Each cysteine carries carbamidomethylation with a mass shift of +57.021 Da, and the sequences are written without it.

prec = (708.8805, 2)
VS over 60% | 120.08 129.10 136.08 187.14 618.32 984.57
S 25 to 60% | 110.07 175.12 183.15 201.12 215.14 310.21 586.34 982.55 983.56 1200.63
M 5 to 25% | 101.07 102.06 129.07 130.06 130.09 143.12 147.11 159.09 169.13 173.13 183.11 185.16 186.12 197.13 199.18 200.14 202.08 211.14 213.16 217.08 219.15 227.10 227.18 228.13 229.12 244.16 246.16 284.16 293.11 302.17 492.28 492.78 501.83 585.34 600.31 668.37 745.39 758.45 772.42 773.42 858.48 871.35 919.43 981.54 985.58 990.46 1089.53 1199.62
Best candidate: LTIVAWDPPGYGK - 0.99
Mass error: +1.1 ppm
Explained intensity: 36%
Bonds covered: 6 of 12
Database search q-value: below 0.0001
Protein: AB hydrolase-1 domain-containing protein (100119762, A0A7M7HCX3)
Protein's organism: Nasonia vitripennis
Annotated peaks: y1-H2O at 129.10; y1-NH3 at 130.09; imm Y at 136.08; y1 at 147.11; imm W at 159.09; y2-H2O at 186.12; a2 at 187.14; b2-H2O at 197.13; b2 at 215.14; b3-H2O at 310.21; y6 at 618.32; y8 at 919.43; y9 at 990.46; y10 at 1089.53

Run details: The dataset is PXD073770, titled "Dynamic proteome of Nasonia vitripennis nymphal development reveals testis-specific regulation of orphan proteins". Taxon: Nasonia vitripennis. The peptides result from digestion with trypsin. Instrument of acquisition: Q Exactive HF.